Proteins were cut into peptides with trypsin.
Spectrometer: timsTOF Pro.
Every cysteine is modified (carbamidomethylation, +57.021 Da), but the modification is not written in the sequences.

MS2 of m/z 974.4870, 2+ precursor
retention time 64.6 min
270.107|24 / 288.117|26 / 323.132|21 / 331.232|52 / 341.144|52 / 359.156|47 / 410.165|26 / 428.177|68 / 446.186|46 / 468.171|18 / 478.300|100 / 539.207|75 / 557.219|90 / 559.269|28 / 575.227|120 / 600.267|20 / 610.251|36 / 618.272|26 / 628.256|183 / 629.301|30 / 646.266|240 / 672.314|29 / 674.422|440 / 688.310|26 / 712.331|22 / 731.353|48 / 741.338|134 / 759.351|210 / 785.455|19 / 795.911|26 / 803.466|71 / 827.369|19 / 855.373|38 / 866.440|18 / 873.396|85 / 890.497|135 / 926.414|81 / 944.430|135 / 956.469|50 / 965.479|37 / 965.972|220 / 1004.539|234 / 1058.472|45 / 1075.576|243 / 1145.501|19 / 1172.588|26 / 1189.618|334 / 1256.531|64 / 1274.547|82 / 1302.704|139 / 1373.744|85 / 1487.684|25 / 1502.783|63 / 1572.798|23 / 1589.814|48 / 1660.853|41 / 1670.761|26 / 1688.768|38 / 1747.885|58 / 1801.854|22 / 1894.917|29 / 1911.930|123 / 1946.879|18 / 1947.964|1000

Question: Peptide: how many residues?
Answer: Residue count: 19.

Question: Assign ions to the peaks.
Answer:
* 331.232 = y3
* 478.300 = y4
* 674.422 = y6
* 803.466 = y7
* 890.497 = y8
* 1004.539 = y9
* 1075.576 = y10
* 1189.618 = y11
* 1302.704 = y12
* 1373.744 = y13
* 1502.783 = y14
* 1589.814 = y15
* 1660.853 = y16
* 1747.885 = y17
* 288.117 = b3
* 359.156 = b4
* 446.186 = b5
* 575.227 = b6
* 646.266 = b7
* 759.351 = b8
* 873.396 = b9
* 944.430 = b10
* 1058.472 = b11
* 1145.501 = b12
* 1274.547 = b13
* 1688.768 = b17
* 1801.854 = b18
* 785.455 = y7-18
* 1172.588 = y11-17
* 1572.798 = y15-17
* 270.107 = b3-18
* 341.144 = b4-18
* 428.177 = b5-18
* 557.219 = b6-18
* 628.256 = b7-18
* 741.338 = b8-18
* 926.414 = b10-18
* 1256.531 = b13-18
* 1670.761 = b17-18
* 618.272 = a7
* 731.353 = a8
* 965.479 = parent-18^2+
* 965.972 = parent-17^2+
* 1947.964 = parent

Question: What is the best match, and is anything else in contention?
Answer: EASASEALNANSEPVFAIK (secure, 99%)

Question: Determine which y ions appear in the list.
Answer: y3, y4, y6, y7, y8, y9, y10, y11, y12, y13, y14, y15, y16 and y17.

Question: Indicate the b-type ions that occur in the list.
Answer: b3, b4, b5, b6, b7, b8, b9, b10, b11, b12, b13, b17 and b18.

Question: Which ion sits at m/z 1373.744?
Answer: m/z 1373.744 = y13; the last 13 residues (ALNANSEPVFAIK), charge 1+.